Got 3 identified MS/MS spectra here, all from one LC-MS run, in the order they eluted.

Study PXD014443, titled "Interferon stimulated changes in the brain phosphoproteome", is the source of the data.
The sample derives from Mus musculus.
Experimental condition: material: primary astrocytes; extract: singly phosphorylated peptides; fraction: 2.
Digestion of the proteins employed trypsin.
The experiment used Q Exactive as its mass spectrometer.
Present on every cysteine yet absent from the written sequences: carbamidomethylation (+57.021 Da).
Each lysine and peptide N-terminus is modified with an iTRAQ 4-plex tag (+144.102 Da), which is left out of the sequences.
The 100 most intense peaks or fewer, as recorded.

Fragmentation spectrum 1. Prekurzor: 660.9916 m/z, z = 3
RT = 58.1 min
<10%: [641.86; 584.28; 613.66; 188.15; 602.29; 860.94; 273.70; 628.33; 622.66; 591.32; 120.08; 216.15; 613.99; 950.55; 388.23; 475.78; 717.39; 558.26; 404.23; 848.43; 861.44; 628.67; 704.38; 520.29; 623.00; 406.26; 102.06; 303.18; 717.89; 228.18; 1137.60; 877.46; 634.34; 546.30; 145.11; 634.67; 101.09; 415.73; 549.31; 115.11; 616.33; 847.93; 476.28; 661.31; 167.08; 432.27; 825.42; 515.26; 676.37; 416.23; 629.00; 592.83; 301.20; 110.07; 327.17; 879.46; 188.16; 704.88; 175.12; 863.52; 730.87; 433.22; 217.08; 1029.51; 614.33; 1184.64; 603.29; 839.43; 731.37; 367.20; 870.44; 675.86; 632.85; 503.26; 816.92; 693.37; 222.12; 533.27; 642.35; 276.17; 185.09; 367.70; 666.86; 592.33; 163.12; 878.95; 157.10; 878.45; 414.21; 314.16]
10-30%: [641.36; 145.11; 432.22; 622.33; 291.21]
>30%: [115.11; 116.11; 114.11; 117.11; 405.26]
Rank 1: ASETS(ph)PSFSKADNK
Estimated confidence: 0.99
Also possible: none close
Modifications: phosphorylation on S5
Theoretical neutral mass: 1979.9567 Da
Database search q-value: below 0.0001
Protein: Ataxin-2 (Atxn2, O70305)
Order not fixed by the main ion series: none
Peak identities: 291.21 y1 | 405.26 y2 | 520.29 y3 | 591.32 y4 | 863.52 y5 | 432.27 y5^2 | 950.55 y6 | 475.78 y6^2 | 549.31 y7^2 | 1184.64 y8 | 592.83 y8^2 | 641.36 y9^2 | 216.15 b1 | 303.18 b2 | 432.22 b3 | 533.27 b4 | 388.23 y2-NH3 | 503.26 y3-NH3 | 675.86 y10-H3PO4^2 | 414.21 b3-H2O | 515.26 b4-H2O | 602.29 b5-H3PO4 | 188.15 a1 | 404.23 a3 | 628.33 precursor-H3PO4^3 | 157.10 int. PS-CO | 167.08 int. PS-H2O | 185.09 int. PS | 217.08 int. SE | 546.30 int. SKAD | 102.06 immonium E | 120.08 immonium F | 145.11 cleaved tag | 114.11 tag reporter | 115.11 tag reporter | 115.11 tag reporter | 116.11 tag reporter | 117.11 tag reporter | 406.26 y2 isotope | 433.22 b3 isotope | 476.28 y6^2 isotope | 592.33 y4 isotope | 603.29 b5-H3PO4 isotope | 628.67 precursor-H3PO4^3 isotope | 629.00 precursor-H3PO4^3 2nd isotope | 641.86 y9^2 isotope | 642.35 y9^2 2nd isotope

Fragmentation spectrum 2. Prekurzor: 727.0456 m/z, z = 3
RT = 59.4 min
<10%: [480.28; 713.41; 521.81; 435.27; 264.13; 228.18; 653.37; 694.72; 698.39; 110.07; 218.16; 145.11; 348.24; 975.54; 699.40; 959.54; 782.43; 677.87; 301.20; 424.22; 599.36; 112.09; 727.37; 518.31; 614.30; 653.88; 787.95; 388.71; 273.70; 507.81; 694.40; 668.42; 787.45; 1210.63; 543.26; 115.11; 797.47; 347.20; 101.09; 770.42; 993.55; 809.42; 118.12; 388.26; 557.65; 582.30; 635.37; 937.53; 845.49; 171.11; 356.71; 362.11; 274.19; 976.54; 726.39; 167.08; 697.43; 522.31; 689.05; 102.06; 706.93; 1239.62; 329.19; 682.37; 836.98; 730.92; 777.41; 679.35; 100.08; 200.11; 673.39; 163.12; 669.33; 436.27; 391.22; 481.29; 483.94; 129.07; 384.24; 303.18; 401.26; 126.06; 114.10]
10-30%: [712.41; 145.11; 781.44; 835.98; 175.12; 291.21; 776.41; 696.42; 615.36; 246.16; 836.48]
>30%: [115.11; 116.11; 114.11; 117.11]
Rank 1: TTPPTQKPPS(ph)PPM(ox)SGK
Estimated confidence: 0.99
Also possible: none close
Modifications: phosphorylation on S10 and oxidation on M13
Theoretical neutral mass: 2178.1121 Da
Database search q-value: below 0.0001
Protein: Abl interactor 2 (Abi2, P62484)
Order not fixed by the main ion series: P3-Q6, P8-S10
Peak identities: 291.21 y1 | 348.24 y2 | 435.27 y3 | 582.30 y4 | 679.35 y5 | 776.41 y6 | 388.71 y6^2 | 246.16 b1 | 347.20 b2 | 770.42 b6 | 521.81 b7^2 | 274.19 y1-NH3 | 518.31 y4-CH4SO | 615.36 y5-CH4SO | 712.41 y6-CH4SO | 356.71 y6-CH4SO^2 | 329.19 b2-H2O | 653.37 b10-H3PO4^2 | 218.16 a1 | 694.40 precursor-H3PO4^3 | 362.11 int. PPS(ph) | 424.22 int. PPTQ | 599.36 int. PTQK | 696.42 int. PPTQK | 145.11 cleaved tag | 114.11 tag reporter | 115.11 tag reporter | 115.11 tag reporter | 116.11 tag reporter | 117.11 tag reporter | 118.12 tag reporter isotope | 436.27 y3 isotope | 522.31 b7^2 isotope | 697.43 int. PPTQK isotope | 713.41 y6-CH4SO isotope | 777.41 y6 isotope

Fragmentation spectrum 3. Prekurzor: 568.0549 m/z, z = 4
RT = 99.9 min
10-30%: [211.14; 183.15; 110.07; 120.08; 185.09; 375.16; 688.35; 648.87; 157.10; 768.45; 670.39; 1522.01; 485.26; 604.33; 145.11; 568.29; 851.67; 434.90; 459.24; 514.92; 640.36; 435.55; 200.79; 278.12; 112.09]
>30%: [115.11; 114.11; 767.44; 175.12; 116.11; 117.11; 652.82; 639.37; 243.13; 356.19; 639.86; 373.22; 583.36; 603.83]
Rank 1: DRS(ph)PSPLRGNVVPSPLPTR
Estimated confidence: 0.85
Also possible: none close
Modifications: phosphorylation on S3
Theoretical neutral mass: 2268.1862 Da
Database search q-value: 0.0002
Protein: Calcium-regulated heat stable protein 1 (Carhsp1, Q9CR86)
Order not fixed by the main ion series: D1-N10, P15-L16, P17-T18
Peak identities: 175.12 y1 | 373.22 y3 | 583.36 y5 | 670.39 y6 | 767.44 y7 | 652.82 b10^2 | 435.55 b10^3 | 356.19 y3-NH3 | 485.26 b3-H3PO4 | 243.13 b3-H3PO4^2 | 375.16 b5-H2O^2 | 603.83 b10-H3PO4^2 | 157.10 int. PS-CO | 183.15 int. PL-CO | 185.09 int. PS | 211.14 int. PL | 112.09 immonium R-NH3 | 145.11 cleaved tag | 114.11 tag reporter | 115.11 tag reporter | 116.11 tag reporter | 117.11 tag reporter | 604.33 b10-H3PO4^2 isotope | 768.45 y7 isotope